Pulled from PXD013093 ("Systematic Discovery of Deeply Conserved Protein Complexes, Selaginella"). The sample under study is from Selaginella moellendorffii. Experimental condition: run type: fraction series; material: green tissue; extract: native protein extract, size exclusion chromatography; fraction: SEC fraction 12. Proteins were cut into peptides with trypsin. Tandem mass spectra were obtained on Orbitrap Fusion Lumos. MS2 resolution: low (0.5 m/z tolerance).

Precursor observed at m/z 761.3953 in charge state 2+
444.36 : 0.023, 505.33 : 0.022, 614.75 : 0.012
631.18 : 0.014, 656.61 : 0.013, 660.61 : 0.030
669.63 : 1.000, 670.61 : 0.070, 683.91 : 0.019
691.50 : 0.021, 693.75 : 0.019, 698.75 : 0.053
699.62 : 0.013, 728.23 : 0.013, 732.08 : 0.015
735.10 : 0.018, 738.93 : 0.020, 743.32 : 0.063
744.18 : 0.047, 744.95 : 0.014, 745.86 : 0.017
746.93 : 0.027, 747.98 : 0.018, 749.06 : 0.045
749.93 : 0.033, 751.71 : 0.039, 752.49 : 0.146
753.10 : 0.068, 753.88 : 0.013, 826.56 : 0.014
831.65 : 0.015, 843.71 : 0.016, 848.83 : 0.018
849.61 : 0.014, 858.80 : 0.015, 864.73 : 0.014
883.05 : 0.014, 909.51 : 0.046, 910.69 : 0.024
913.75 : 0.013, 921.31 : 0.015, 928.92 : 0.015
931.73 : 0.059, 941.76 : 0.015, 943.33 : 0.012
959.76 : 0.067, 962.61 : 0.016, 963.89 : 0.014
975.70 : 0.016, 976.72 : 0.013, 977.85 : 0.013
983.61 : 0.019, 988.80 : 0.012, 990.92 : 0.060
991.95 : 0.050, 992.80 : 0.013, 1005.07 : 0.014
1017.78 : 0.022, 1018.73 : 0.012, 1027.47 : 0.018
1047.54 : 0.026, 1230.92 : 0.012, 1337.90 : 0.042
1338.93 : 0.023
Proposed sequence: no peptide assigned